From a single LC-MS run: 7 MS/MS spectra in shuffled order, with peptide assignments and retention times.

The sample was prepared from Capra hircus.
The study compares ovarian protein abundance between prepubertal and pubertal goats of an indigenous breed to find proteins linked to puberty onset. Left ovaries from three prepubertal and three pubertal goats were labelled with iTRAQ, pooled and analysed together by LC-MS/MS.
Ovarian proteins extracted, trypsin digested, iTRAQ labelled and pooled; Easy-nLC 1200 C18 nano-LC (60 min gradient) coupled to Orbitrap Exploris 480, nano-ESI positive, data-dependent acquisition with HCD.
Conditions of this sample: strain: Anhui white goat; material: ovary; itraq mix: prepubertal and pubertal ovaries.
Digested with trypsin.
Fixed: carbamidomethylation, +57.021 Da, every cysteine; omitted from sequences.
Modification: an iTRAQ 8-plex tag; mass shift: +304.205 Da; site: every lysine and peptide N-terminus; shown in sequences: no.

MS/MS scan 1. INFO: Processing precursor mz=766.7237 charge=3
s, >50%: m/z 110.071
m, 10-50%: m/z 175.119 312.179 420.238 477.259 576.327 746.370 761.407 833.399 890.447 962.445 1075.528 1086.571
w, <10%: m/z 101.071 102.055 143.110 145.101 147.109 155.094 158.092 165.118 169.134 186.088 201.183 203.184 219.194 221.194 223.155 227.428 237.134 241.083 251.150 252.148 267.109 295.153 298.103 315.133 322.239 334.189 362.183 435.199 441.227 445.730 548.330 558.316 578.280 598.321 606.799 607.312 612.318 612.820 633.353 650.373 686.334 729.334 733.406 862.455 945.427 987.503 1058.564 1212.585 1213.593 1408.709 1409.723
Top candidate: DGVGQEPVHLESPAHEHR
Match probability: 99%
Interpreted peaks:
| m/z | ion |
|---|---|
| 110.071 | imm H |
| 890.447 | b6 |
| 576.327 | b3 |
| 761.407 | b5 |
| 420.238 | b1 |
| 962.445 | y8 |
| 1075.528 | y9 |
| 312.179 | y2 |
| 175.119 | y1 |
| 833.399 | y7 |
| 746.370 | y6 |
| 1086.571 | b8 |
| 477.259 | b2 |
| 633.353 | b4 |
| 251.150 | HL internal |
| 223.155 | HL-CO internal |
| 1213.593 | y10 M+1 |
| 548.330 | a3 |
| 1212.585 | y10 |
| 102.055 | imm E |
| 606.799 | y10^2 |
| 186.088 | GQ internal |
| 862.455 | a6 |
| 1409.723 | y12 M+1 |
| 987.503 | b7 |
| 612.318 | b9^2 |
| 612.820 | b9^2 M+1 |
| 1408.709 | y12 |
| 295.153 | y2-NH3 |
| 101.071 | imm Q |
| 578.280 | y4 |
| 334.189 | PVH internal |
| 945.427 | y8-NH3 |
| 435.199 | PAHE internal |
| 158.092 | y1-NH3 |
| 729.334 | y6-NH3 |
| 267.109 | HE internal |
| 441.227 | y3 |
| 558.316 | b3-H2O |
| 237.134 | VH internal |
Retention time: 25.9 min

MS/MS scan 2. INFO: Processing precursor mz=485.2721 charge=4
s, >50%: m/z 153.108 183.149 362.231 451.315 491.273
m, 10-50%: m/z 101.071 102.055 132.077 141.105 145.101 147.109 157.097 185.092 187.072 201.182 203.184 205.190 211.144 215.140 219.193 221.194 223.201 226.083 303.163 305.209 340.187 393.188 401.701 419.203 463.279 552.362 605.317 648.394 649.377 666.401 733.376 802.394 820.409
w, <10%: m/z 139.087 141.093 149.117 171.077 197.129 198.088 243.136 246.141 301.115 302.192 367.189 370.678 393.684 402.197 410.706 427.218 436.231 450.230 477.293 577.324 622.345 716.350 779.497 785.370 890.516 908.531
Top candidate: GENQSPIELNTK
Match probability: 99%
Interpreted peaks:
| m/z | ion |
|---|---|
| 491.273 | b2 |
| 362.231 | b1 |
| 451.315 | y1 |
| 340.187 | PIE internal |
| 605.317 | b3 |
| 102.055 | imm E |
| 552.362 | y2 |
| 463.279 | a2 |
| 733.376 | b4 |
| 305.209 | tag ion |
| 101.071 | imm Q |
| 820.409 | b5 |
| 648.394 | y3-H2O |
| 666.401 | y3 |
| 649.377 | y3-NH3 |
| 802.394 | b5-H2O |
| 779.497 | y4 |
| 890.516 | y5-H2O |
| 427.218 | SPIE internal |
| 716.350 | b4-NH3 |
| 908.531 | y5 |
| 577.324 | a3 |
Retention time: 33.3 min

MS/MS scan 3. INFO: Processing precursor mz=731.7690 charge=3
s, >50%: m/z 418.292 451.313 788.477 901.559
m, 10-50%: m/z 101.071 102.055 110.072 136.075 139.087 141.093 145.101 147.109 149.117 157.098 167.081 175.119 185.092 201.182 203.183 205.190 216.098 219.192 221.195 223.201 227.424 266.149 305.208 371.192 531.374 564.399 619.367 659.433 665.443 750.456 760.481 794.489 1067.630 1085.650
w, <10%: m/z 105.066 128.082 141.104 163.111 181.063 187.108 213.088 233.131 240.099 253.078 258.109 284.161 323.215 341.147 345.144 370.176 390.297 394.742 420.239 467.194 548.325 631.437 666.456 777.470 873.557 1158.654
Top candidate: ILQELPSVSQETLK
Match probability: 99%
Interpreted peaks:
| m/z | ion |
|---|---|
| 788.477 | b4 |
| 418.292 | b1 |
| 451.313 | y1 |
| 901.559 | b5 |
| 659.433 | b3 |
| 531.374 | b2 |
| 305.208 | tag ion |
| 665.443 | y3 |
| 167.081 | PS-H2O internal |
| 564.399 | y2 |
| 101.071 | imm Q |
| 185.092 | PS internal |
| 157.098 | PS-CO internal |
| 102.055 | imm E |
| 794.489 | y4 |
| 760.481 | a4 |
| 1067.630 | b7-H2O |
| 371.192 | LQE internal |
| 1085.650 | b7 |
| 258.109 | QE internal |
| 187.108 | SV internal |
| 390.297 | a1 |
| 777.470 | y4-NH3 |
| 631.437 | a3 |
Retention time: 53.5 min

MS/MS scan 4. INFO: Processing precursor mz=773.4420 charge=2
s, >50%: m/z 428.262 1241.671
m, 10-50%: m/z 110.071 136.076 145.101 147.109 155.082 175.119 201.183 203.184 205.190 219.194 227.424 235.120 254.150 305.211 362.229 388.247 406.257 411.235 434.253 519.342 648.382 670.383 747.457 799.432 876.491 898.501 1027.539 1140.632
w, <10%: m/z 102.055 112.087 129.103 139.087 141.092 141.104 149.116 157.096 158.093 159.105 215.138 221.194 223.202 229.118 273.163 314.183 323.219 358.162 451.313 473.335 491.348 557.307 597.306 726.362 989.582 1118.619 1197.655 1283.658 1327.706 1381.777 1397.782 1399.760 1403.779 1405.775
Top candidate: TLEVEIEPGVR
Match probability: 99%
Interpreted peaks:
| m/z | ion |
|---|---|
| 428.262 | y4 |
| 411.235 | y4-NH3 |
| 175.119 | y1 |
| 1140.632 | y10 |
| 1027.539 | y9 |
| 648.382 | b3 |
| 670.383 | y6 |
| 876.491 | b5 |
| 898.501 | y8 |
| 406.257 | b1 |
| 155.082 | PG internal |
| 799.432 | y7 |
| 254.150 | PGV internal |
| 305.211 | tag ion |
| 747.457 | b4 |
| 519.342 | b2 |
| 102.055 | imm E |
| 989.582 | b6 |
| 1118.619 | b7 |
| 557.307 | y5 |
| 158.093 | y1-NH3 |
| 112.087 | imm R-NH3 |
| 314.183 | y3-NH3 |
| 1197.655 | b8-H2O |
| 129.103 | GV-CO internal |
| 358.162 | EVE internal |
| 491.348 | a2 |
| 229.118 | EV internal |
| 157.096 | GV internal |
Retention time: 41.6 min

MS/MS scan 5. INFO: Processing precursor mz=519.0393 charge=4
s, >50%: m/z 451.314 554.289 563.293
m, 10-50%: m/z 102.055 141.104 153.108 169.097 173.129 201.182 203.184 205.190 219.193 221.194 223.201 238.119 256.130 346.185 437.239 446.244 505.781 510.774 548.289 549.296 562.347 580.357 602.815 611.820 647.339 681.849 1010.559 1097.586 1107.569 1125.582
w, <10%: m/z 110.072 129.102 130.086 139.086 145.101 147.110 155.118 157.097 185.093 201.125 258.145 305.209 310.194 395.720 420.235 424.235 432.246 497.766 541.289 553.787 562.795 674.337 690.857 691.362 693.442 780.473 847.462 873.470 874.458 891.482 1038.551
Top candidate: DRDVTFSPASIEK
Match probability: 99%
Interpreted peaks:
| m/z | ion |
|---|---|
| 563.293 | b7^2 |
| 554.289 | b7-H2O^2 |
| 451.314 | y1 |
| 580.357 | y2 |
| 446.244 | b5^2 |
| 238.119 | SPA-H2O internal |
| 647.339 | b9^2 |
| 346.185 | b3^2 |
| 1107.569 | b7-H2O |
| 681.849 | b10-H2O^2 |
| 562.347 | y2-H2O |
| 611.820 | b8^2 |
| 1125.582 | b7 |
| 102.055 | imm E |
| 169.097 | PA internal |
| 437.239 | b5-H2O^2 |
| 256.130 | SPA internal |
| 602.815 | b8-H2O^2 |
| 1097.586 | a7 |
| 1010.559 | a6 |
| 510.774 | b6-H2O^2 |
| 1038.551 | b6 |
| 891.482 | b5 |
| 873.470 | b5-H2O |
| 691.362 | b3 |
| 420.235 | b1 |
| 305.209 | tag ion |
| 780.473 | y4 |
| 185.093 | SP internal |
| 395.720 | b4^2 |
| 157.097 | SP-CO internal |
| 874.458 | b5-NH3 |
| 674.337 | b3-NH3 |
| 690.857 | b10^2 |
| 693.442 | y3 |
Retention time: 36.1 min

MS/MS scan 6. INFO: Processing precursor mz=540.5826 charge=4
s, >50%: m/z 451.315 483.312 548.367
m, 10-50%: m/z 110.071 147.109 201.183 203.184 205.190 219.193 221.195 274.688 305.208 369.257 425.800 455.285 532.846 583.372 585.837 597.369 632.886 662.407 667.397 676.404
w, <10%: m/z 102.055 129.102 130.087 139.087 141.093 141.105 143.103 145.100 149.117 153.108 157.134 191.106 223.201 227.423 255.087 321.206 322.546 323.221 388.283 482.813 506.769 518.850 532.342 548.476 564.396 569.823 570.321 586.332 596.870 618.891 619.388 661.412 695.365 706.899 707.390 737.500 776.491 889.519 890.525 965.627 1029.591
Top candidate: KLDVEASFLPK
Match probability: 99%
Interpreted peaks:
| m/z | ion |
|---|---|
| 483.312 | b3^2 |
| 548.367 | y2 |
| 451.315 | y1 |
| 667.397 | b7-H2O^2 |
| 274.688 | y2^2 |
| 597.369 | b5^2 |
| 532.846 | b4^2 |
| 632.886 | b6^2 |
| 369.257 | b1^2 |
| 676.404 | b7^2 |
| 305.208 | tag ion |
| 425.800 | b2^2 |
| 102.055 | imm E |
| 965.627 | b3 |
| 737.500 | b1 |
Retention time: 43.8 min

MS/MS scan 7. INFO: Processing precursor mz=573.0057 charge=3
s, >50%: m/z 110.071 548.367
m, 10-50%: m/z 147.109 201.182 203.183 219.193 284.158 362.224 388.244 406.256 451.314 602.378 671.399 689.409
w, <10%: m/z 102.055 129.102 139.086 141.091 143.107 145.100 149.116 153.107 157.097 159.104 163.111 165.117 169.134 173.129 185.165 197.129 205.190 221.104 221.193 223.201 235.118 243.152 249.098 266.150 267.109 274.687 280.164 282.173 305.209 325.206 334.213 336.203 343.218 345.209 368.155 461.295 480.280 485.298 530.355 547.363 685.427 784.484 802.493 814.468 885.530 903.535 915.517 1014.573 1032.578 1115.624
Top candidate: TPVSITEHPK
Match probability: 99%
Interpreted peaks:
| m/z | ion |
|---|---|
| 110.071 | imm H |
| 548.367 | y2 |
| 406.256 | b1 |
| 451.314 | y1 |
| 689.409 | b4 |
| 284.158 | PVS internal |
| 602.378 | b3 |
| 671.399 | b4-H2O |
| 305.209 | tag ion |
| 274.687 | y2^2 |
| 266.150 | PVS-H2O internal |
| 169.134 | PV-CO internal |
| 197.129 | PV internal |
| 343.218 | y3^2 |
| 102.055 | imm E |
| 885.530 | b6-H2O |
| 1032.578 | b7 |
| 784.484 | b5-H2O |
| 1014.573 | b7-H2O |
| 235.118 | HP internal |
| 267.109 | EH internal |
| 368.155 | TEH internal |
| 530.355 | y2-H2O |
| 915.517 | y5 |
| 249.098 | EH-H2O internal |
| 802.493 | b5 |
| 685.427 | y3 |
| 903.535 | b6 |
| 1115.624 | y7 |
| 814.468 | y4 |
| 485.298 | b2-H2O |
Retention time: 29.2 min